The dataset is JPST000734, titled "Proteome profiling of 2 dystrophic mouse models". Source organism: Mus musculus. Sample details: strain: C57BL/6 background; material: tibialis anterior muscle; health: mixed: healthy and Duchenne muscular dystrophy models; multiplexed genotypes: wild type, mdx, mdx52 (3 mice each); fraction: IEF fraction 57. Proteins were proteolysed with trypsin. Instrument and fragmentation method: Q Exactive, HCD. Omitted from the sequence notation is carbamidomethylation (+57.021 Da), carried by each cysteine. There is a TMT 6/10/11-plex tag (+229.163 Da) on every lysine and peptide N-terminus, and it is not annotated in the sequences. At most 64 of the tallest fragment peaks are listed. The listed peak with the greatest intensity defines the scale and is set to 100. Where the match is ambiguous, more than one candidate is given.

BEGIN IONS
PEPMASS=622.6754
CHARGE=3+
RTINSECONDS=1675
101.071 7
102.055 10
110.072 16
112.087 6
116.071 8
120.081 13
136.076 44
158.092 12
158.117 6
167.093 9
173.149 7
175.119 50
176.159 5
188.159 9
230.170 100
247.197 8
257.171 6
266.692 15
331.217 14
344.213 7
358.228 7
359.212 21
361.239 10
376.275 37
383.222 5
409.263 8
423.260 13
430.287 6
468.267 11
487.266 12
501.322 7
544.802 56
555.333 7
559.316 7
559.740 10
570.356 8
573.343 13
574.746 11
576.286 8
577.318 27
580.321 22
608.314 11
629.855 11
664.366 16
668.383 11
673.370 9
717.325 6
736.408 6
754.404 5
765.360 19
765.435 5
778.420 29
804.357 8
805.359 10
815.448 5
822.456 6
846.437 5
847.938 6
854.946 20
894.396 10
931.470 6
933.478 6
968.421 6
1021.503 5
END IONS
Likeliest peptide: EKEQDAVSFQAR [very strong]
PTMs: only the fixed ones; Molecular formula: C75[13C]8H134N20[15N]2O26; Precursor mass error: -0.3 ppm; Matched intensity: 47%; Bond coverage: 7 of 11; Order not shown by the fragments: K2-E3, Q4-D5, F9-A11
Ions assigned:
mz,ion
101.071,imm Q
102.055,imm E
112.087,imm R-NH3
120.081,imm F
158.092,y(1)-NH3
175.119,y(1)
230.170,cleaved tag
331.217,a(1)
359.212,b(1)
423.260,b(3)++
544.802,b(5)++
580.321,b(6)++
608.314,y(5)
629.855,b(7)++
664.366,b(8)-H2O++
673.370,b(8)++
754.404,y(11)++
778.420,y(7)
1021.503,y(9)